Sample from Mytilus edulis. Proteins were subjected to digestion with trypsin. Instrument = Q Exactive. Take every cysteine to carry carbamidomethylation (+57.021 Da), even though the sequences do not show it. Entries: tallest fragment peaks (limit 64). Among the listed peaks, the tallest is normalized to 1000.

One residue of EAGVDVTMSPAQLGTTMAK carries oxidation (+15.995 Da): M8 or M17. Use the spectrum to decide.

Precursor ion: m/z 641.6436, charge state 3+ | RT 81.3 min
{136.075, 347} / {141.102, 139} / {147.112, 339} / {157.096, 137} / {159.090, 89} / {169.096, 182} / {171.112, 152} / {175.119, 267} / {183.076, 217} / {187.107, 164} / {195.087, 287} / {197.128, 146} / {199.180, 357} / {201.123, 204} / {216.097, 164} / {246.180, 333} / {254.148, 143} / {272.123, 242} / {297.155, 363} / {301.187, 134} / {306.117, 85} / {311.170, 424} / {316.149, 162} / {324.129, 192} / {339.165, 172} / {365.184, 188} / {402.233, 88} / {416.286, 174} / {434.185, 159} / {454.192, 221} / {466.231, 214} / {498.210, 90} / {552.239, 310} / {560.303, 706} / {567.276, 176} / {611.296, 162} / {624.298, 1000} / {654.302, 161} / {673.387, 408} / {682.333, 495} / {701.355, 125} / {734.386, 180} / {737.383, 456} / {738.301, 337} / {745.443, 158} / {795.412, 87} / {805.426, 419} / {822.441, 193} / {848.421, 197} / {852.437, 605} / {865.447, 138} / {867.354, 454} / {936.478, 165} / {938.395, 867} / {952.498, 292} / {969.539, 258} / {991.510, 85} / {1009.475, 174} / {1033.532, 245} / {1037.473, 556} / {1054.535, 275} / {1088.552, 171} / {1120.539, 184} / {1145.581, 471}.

The modification is located at M17, i.e. EAGVDVTMSPAQLGTTM(ox)AK. y6 at 624.298, y7 at 737.383 and y10 at 1033.532 will fit M17 but will not fit M8.

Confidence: 0.99
Marked peaks:
147.112 → y1
183.076 → b2-H2O
201.123 → y2-NH3
272.123 → int(GVD)
297.155 → int(PAQ)
301.187 → y3-CH4SO
316.149 → int(DVT)
339.165 → b4-H2O
365.184 → y3
402.233 → y4-CH4SO
454.192 → b5-H2O
466.231 → y4
560.303 → y6-CH4SO
567.276 → y5
624.298 → y6
654.302 → b7-H2O
673.387 → y7-CH4SO
737.383 → y7
848.421 → y8-NH3
865.447 → y8
936.478 → y9
969.539 → y10-CH4SO
1033.532 → y10